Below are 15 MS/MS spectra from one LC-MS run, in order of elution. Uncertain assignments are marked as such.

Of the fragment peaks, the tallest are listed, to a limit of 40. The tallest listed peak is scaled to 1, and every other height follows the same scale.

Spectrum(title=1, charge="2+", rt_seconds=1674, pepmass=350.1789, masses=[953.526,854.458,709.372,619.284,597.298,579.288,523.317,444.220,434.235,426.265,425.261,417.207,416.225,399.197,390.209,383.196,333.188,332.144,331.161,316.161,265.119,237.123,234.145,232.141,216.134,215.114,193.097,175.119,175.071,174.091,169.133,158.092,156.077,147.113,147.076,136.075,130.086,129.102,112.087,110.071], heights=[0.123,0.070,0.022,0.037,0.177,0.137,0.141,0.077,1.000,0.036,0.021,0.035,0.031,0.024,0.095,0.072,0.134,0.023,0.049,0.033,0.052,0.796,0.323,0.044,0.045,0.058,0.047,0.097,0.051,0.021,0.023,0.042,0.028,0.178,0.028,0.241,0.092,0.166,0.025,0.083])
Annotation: no assignments
Assignment: no reliable match

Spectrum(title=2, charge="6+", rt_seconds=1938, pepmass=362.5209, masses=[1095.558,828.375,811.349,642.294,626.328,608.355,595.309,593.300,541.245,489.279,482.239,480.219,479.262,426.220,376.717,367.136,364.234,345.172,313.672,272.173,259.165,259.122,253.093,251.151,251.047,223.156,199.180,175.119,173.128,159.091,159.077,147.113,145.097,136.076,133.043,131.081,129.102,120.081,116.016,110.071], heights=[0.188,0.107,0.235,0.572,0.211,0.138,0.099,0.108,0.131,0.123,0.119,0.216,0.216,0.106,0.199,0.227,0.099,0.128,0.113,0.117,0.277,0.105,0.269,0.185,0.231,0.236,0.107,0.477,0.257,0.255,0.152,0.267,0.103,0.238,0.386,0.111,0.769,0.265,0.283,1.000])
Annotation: no assignments
Assignment: unidentified

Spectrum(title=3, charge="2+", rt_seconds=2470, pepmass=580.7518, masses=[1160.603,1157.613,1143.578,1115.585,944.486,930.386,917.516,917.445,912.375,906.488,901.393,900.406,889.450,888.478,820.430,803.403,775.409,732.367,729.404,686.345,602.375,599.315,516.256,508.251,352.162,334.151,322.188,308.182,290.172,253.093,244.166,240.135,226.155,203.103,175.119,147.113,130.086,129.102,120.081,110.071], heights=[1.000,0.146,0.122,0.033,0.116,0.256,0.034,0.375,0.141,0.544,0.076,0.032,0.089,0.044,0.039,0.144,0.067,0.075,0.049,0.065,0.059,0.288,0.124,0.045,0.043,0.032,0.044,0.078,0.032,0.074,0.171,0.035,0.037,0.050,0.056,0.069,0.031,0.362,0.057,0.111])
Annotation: no assignments
Assignment: not identified

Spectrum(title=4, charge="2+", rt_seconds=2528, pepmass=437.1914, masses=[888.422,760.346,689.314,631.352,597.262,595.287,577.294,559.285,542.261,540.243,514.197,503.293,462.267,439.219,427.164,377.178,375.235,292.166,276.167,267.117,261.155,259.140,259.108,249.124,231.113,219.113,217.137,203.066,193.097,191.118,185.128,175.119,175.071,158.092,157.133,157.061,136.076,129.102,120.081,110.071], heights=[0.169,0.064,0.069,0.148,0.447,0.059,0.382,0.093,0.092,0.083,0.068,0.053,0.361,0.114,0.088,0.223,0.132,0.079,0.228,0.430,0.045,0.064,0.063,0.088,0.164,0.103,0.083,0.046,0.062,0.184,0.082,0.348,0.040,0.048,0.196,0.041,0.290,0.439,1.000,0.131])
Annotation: 175.119 is y1+ +R; 377.178 is y3+ +SD; 540.243 is y4+ +Y; 597.262 is y5+ +G; 158.092 is y1-NH3+; 259.108 is b2-H2O+; 249.124 is a2+; 120.081 is immonium F; 136.076 is immonium Y
Assignment: EFGYSDR (fairly high)

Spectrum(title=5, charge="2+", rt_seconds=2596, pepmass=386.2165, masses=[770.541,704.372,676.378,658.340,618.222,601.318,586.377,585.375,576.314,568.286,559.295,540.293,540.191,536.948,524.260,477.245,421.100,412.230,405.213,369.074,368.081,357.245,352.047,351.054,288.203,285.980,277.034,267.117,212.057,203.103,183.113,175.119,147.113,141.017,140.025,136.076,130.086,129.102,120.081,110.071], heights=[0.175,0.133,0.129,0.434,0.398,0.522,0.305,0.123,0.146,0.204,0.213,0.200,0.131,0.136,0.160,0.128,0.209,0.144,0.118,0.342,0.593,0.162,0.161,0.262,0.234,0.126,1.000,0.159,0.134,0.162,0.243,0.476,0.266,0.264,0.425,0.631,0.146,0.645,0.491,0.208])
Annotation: 147.113 is y1+ +K; 601.318 is y5+; 658.340 is y6+ +G; 129.102 is y1-H2O+; 130.086 is y1-NH3+
Assignment: LGPIDEK (medium)

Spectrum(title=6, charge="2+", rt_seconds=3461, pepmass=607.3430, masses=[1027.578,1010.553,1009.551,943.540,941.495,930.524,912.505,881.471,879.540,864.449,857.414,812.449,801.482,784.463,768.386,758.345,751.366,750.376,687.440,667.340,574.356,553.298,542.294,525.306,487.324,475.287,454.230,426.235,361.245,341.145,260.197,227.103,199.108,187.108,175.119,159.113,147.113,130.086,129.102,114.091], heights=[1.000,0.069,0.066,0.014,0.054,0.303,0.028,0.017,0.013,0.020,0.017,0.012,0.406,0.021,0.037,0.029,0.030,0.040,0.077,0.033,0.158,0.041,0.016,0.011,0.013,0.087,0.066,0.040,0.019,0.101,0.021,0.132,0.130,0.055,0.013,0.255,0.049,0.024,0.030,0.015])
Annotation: no assignments
Assignment: unidentified

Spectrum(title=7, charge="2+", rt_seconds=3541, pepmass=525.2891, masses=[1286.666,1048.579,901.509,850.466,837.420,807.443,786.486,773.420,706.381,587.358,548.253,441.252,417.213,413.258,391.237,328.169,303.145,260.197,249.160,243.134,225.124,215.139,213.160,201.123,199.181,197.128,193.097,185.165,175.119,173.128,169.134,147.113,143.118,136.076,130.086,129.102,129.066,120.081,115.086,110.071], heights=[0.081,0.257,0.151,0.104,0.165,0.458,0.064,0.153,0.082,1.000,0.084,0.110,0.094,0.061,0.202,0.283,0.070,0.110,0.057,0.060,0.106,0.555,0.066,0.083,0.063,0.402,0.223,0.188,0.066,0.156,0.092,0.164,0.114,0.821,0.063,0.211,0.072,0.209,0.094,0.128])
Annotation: 147.113 is y1+ +K; 260.197 is y2+ +I; 391.237 is y3+ +M; 587.358 is y5+ +PV; 807.443 is y7+ +GY; 243.134 is b2+ +EI; 129.102 is y1-H2O+; 130.086 is y1-NH3+; 225.124 is b2-H2O+; 215.139 is a2+; 169.134 is int. PV-CO; 197.128 is int. PV; 328.169 is int. PVM; 417.213 is int. GYPV; 441.252 is int. PVMI; 136.076 is immonium Y
Assignment: EIGYPVMIK (fairly high)

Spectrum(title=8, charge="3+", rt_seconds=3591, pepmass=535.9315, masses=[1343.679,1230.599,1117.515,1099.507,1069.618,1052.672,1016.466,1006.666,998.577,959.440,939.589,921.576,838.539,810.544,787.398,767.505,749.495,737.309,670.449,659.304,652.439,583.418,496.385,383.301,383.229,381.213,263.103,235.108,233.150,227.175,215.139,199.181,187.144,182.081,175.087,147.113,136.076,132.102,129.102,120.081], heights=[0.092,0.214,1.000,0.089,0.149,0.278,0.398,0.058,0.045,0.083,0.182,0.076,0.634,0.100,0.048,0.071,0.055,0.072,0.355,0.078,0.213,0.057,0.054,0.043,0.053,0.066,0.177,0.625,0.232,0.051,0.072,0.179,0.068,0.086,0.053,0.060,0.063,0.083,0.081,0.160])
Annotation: no assignments
Assignment: no peptide assigned

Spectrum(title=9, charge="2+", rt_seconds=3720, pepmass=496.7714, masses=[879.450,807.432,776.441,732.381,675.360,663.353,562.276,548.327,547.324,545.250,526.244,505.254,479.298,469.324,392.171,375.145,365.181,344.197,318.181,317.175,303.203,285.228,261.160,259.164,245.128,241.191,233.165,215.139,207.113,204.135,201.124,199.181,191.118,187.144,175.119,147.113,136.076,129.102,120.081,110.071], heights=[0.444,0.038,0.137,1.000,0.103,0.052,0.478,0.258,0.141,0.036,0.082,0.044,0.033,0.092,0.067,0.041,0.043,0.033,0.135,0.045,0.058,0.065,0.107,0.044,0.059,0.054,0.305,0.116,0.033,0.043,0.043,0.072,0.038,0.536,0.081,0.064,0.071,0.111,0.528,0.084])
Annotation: 175.119 is y1+ +R; 392.171 is y3+ +GC[Carbamidomethyl]; 505.254 is y4+ +I; 562.276 is y5+ +G; 675.360 is y6+ +I; 732.381 is y7+ +G; 879.450 is y8+ +F; 261.160 is b2+ +IF; 318.181 is b3+ +G; 375.145 is y3-NH3+; 545.250 is y5-NH3+; 233.165 is a2+; 120.081 is immonium F
Assignment: IFGIGIGC[Carbamidomethyl]R (high)

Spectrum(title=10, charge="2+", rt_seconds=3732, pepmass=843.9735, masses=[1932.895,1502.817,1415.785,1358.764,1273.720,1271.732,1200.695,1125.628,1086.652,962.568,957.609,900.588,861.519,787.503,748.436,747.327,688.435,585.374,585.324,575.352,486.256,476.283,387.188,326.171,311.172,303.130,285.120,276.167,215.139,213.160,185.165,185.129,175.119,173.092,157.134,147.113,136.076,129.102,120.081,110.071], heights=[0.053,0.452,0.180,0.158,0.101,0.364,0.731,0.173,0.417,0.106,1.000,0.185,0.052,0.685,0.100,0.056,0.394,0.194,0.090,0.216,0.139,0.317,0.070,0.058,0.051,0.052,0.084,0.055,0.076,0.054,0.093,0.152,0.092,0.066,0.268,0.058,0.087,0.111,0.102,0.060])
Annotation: no assignments
Assignment: not identified

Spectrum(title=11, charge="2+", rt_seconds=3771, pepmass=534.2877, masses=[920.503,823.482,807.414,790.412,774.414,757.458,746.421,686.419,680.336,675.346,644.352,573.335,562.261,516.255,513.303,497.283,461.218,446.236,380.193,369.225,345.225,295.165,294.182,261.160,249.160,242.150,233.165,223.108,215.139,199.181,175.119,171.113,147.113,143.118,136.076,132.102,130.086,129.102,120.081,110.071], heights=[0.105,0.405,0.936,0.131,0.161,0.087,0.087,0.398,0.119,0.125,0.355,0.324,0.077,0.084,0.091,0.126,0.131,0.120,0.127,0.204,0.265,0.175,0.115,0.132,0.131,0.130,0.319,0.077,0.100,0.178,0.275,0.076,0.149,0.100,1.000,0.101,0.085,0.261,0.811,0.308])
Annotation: no assignments
Assignment: not identified

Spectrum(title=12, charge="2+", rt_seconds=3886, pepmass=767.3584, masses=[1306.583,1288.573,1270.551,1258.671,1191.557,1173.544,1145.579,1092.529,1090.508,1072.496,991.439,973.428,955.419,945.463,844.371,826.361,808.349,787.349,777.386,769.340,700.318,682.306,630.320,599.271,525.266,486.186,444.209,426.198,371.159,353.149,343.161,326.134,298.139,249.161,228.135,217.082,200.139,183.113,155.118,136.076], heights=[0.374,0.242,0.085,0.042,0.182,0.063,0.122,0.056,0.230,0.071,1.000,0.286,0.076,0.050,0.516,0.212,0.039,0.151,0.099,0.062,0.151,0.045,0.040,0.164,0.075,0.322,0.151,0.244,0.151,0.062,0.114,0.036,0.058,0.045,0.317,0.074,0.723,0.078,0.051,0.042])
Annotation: no assignments
Assignment: unknown

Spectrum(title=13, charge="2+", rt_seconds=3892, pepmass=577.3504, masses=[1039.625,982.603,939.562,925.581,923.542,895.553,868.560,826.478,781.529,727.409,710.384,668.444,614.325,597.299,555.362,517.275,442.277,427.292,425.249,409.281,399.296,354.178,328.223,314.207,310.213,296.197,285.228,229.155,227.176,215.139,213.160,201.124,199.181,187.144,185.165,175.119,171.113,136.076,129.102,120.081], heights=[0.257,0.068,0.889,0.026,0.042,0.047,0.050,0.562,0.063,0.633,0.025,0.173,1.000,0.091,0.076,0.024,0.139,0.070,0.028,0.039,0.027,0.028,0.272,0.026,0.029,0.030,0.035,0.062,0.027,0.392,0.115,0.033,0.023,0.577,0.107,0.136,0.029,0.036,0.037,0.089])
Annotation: no assignments
Assignment: no peptide assigned

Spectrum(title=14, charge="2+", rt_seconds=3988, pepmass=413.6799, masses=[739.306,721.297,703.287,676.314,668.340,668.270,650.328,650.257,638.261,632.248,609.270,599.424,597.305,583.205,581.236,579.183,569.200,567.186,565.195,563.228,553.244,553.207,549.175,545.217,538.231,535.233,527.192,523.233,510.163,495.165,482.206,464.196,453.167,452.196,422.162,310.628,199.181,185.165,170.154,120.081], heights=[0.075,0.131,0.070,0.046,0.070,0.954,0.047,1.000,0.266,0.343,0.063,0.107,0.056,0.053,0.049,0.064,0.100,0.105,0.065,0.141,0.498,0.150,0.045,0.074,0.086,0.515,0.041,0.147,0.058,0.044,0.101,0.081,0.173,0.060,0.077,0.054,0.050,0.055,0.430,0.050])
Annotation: no assignments
Assignment: unassigned

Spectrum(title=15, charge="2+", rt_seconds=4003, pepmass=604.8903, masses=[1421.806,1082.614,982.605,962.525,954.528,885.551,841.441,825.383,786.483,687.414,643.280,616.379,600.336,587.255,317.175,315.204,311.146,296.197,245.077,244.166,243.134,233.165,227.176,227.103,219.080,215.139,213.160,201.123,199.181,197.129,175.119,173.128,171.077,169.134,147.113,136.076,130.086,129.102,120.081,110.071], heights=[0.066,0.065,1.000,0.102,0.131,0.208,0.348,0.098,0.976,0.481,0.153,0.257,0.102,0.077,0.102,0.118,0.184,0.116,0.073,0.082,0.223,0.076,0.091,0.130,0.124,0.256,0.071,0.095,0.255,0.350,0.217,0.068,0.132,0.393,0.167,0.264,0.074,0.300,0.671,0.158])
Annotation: 175.119 is y1+ +R; 616.379 is y6+; 687.414 is y7+ +A; 786.483 is y8+ +V; 885.551 is y9+ +V; 982.605 is y10+ +P; 227.176 is b2+ +II; 199.181 is a2+; 296.197 is int. PVV
Assignment: IIPVVASVALAR (high)

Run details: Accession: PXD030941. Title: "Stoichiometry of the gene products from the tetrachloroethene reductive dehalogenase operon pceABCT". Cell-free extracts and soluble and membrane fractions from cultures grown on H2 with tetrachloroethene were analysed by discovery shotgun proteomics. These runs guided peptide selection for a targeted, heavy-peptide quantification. The digestion used trypsin. MS instrument: Orbitrap Exploris 480.